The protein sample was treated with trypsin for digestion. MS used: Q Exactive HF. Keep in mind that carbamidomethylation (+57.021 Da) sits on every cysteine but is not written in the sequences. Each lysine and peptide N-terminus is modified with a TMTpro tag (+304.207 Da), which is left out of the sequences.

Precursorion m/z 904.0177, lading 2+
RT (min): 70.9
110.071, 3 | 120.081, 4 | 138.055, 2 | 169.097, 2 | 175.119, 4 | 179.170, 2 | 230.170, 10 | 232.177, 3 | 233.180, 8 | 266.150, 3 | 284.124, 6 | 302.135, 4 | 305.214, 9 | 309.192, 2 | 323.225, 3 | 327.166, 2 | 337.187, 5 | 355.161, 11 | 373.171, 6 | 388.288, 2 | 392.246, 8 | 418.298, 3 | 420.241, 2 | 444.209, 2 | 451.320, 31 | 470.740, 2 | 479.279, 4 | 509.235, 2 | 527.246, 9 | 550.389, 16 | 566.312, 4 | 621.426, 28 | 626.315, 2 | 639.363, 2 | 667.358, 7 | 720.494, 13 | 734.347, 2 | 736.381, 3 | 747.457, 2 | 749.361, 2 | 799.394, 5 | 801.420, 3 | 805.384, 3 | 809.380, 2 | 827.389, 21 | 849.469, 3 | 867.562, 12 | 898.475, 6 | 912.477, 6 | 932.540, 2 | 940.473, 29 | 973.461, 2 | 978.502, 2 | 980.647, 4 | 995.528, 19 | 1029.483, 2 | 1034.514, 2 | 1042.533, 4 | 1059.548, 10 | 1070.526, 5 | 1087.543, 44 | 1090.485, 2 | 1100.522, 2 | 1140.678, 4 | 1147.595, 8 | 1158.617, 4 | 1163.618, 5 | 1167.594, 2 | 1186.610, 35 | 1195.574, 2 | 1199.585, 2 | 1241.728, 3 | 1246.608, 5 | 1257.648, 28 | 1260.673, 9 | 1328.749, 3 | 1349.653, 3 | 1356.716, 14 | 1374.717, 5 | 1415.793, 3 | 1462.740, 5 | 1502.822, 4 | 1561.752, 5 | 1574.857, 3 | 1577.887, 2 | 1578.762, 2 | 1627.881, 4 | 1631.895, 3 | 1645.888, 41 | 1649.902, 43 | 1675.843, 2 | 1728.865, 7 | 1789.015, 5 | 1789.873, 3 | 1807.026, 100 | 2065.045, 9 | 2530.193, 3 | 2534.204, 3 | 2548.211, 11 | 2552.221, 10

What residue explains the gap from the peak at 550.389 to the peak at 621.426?
A difference of 71.037 is observed; it matches alanine (A), residue mass 71.037.

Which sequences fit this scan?
SSSTCLFVAVK (prob. 0.99)

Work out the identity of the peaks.
y1 = 451.320 | y2 = 550.389 | y3 = 621.426 | y4 = 720.494 | y5 = 867.562 | y6 = 980.647 | y7 = 1140.678 | y8 = 1241.728 | y9 = 1328.749 | y10 = 1415.793 | b1 = 392.246 | b2 = 479.279 | b3 = 566.312 | b4 = 667.358 | b5 = 827.389 | b6 = 940.473 | b7 = 1087.543 | b8 = 1186.610 | b9 = 1257.648 | b10 = 1356.716 | b5-H2O = 809.380 | a4 = 639.363 | a5 = 799.394 | a6 = 912.477 | a7 = 1059.548 | a8 = 1158.617 | precursor = 1807.026 | Imm-F = 120.081 | intact tag = 305.214

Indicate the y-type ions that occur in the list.
y1, y2, y3, y4, y5, y6, y7, y8, y9 and y10.